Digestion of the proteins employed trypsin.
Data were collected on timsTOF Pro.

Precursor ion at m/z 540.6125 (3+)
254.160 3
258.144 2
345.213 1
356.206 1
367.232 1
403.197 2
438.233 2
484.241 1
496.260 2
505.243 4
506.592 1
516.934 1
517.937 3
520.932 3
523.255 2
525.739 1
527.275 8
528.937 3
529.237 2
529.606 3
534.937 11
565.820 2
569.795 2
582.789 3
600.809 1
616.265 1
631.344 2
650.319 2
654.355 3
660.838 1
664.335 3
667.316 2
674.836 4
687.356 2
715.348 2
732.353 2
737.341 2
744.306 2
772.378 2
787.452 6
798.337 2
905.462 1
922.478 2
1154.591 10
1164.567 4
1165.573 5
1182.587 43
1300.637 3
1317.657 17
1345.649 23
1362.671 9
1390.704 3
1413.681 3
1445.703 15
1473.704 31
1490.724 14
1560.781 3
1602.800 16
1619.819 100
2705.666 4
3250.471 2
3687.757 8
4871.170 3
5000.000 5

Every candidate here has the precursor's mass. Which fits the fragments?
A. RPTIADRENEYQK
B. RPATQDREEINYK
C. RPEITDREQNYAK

Choice A, RPTIADRENEYQK. Number of matched b and y ions: 8 for A, 3 for B and 3 for C.

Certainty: high
Ions assigned:
b2	254.160
y2-NH3	258.144
y3	438.233
b9^2+	527.275
RENE internal	529.237
precursor-NH3^3+	534.937
b10-H2O^2+	582.789
b6	654.355
y11-H2O^2+	674.836
y12^2+	732.353
b8-NH3	922.478
a10	1154.591
b10-H2O	1164.567
b10-NH3	1165.573
b10	1182.587
a11	1317.657
b11	1345.649
y12-H2O	1445.703
b12	1473.704
precursor	1619.819